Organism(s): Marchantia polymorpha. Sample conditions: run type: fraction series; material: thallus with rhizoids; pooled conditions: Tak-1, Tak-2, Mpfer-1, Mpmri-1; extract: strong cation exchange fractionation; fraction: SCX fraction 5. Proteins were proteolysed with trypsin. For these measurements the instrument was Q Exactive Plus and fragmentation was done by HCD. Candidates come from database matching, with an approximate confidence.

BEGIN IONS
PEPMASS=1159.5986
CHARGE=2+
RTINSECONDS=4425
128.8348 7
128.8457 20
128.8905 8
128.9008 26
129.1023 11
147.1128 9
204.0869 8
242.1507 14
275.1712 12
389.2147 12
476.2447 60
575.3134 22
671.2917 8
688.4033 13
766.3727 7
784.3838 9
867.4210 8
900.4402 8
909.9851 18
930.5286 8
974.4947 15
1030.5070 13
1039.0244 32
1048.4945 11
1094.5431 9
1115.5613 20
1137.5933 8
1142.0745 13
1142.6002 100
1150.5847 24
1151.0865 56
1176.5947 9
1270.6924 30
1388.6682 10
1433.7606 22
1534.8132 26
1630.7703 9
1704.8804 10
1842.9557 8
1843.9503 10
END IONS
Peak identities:
1142.6002: y11
476.2447: y5
1151.0865: prec-NH3^2+
1039.0244: y19^2+
1270.6924: y12
1534.8132: y14
1150.5847: prec-H2O^2+
1433.7606: y13
575.3134: y6
909.9851: y17^2+
974.4947: y18^2+
242.1507: b2
688.4033: y7
1030.5070: y19-NH3^2+
389.2147: y4
275.1712: y3
129.1023: y1-H2O
1048.4945: b9
1388.6682: b12
1843.9503: b16 isotope
1176.5947: b10
784.3838: b7
1094.5431: y20-NH3^2+
1630.7703: b14
147.1128: y1
671.2917: b6
1842.9557: b16
930.5286: y9
867.4210: b8-H2O
766.3727: b7-H2O
Rank 1: LQEENGLTYKPDEILVSNGAK, probability 0.99
PTMs: none | Calculated monoisotopic mass: 2317.1802 Da | Precursor neutral mass: 2317.183 Da | Residues the ladder does not order: L1-Q2, N5-G6, P11-D12, E13-I14, G19-A20